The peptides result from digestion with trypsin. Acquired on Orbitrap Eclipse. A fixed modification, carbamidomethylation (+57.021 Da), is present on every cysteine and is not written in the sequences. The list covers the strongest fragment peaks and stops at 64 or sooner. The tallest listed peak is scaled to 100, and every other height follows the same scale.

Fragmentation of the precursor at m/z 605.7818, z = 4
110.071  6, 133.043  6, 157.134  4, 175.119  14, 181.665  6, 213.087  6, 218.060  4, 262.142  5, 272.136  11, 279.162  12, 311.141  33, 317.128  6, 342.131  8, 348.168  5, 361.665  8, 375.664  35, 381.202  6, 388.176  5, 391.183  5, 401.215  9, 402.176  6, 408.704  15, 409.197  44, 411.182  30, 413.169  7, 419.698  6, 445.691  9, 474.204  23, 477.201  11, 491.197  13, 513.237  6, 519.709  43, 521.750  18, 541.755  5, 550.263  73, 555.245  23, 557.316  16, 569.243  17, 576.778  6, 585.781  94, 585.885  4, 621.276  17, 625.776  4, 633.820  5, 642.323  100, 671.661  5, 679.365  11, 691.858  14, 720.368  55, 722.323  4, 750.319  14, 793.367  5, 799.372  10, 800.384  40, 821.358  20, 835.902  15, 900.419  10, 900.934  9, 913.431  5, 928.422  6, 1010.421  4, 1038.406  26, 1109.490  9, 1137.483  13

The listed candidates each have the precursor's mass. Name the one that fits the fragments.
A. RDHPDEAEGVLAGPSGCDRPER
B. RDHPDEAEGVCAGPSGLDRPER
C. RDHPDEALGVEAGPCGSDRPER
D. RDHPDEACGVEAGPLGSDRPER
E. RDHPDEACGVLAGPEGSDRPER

E fits best. b and y ions matched: 15 for A, 15 for B, 16 for C, 24 for D and 28 for E.

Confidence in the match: near certain
Peak assignments: 175.119 y1 +R; 401.215 y3 +PE; 557.316 y4 +R; 279.162 y4²⁺; 408.704 y7²⁺ +GSD; 521.750 y9²⁺ +PE; 348.168 y9³⁺; 550.263 y10²⁺ +G; 585.781 y11²⁺ +A; 642.323 y12²⁺ +L; 691.858 y13²⁺ +V; 720.368 y14²⁺ +G; 800.384 y15²⁺ +C; 835.902 y16²⁺ +A; 900.419 y17²⁺ +E; 272.136 b2 +RD; 409.197 b3 +H; 621.276 b5 +PD; 311.141 b5²⁺; 750.319 b6 +E; 375.664 b6²⁺; 821.358 b7 +A; 411.182 b7²⁺; 491.197 b8²⁺ +C; 1038.406 b9 +G; 519.709 b9²⁺; 1137.483 b10 +V; 569.243 b10²⁺; 799.372 y7-NH3; 928.422 y8-NH3; 513.237 y9-NH3²⁺; 576.778 y11-H2O²⁺; 391.183 b3-H2O; 402.176 b7-H2O²⁺; 381.202 a3; 722.323 a6; 793.367 a7; 1010.421 a9; 1109.490 a10; 213.087 PD internal; 218.060 CG internal; 317.128 CGV internal; 342.131 PDE internal; 413.169 PDEA internal; 110.071 imm. H; 133.043 imm. C(cam)